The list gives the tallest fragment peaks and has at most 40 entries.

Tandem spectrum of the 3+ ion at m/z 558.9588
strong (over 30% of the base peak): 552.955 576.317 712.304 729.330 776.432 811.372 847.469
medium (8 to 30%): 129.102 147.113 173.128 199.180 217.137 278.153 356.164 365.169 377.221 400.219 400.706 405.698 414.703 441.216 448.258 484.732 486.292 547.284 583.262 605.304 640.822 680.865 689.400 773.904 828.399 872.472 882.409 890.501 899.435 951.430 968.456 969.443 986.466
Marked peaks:
147.11	y1
278.15	y2
377.22	y3
448.26	y4
576.32	y5
689.40	y6
776.43	y7
847.47	y8
680.87	y12++
773.90	y13++
729.33	b5
365.17	b5++
828.40	b6
414.70	b6++
899.44	b7
986.47	b8
129.10	y1-H2O
583.26	b4-NH3
712.30	b5-NH3
356.16	b5-H2O++
811.37	b6-NH3
405.70	b6-H2O++
882.41	b7-NH3
441.22	b7-H2O++
968.46	b8-H2O
969.44	b8-NH3
484.73	b8-H2O++
605.30	b10-H2O++
640.82	b11-H2O++
552.96	precursor-H2O+++
400.22	int ASLQ
Candidates, best first: {"QWREEVASLQAVMK": 0.99}
Chemical formula: C73H119N21O22S; Monoisotopic mass: 1673.8559 Da; Error: -0.8 ppm; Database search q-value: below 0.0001; Source protein: Rab GTPase-binding effector protein 1 (RABEP1, Q15276); Species: Homo sapiens; Neutral mass: 1673.855 Da

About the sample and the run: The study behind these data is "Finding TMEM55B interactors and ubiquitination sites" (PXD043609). The sample is from Homo sapiens. Experimental condition: strain: U2OS; material: cells; genotype: overexpression of TMEM55B-GFP; extract: GFP immunoprecipitation, gel bands. The protease used was trypsin. Fragmentation was carried out by HCD, with Orbitrap Fusion Lumos as the instrument.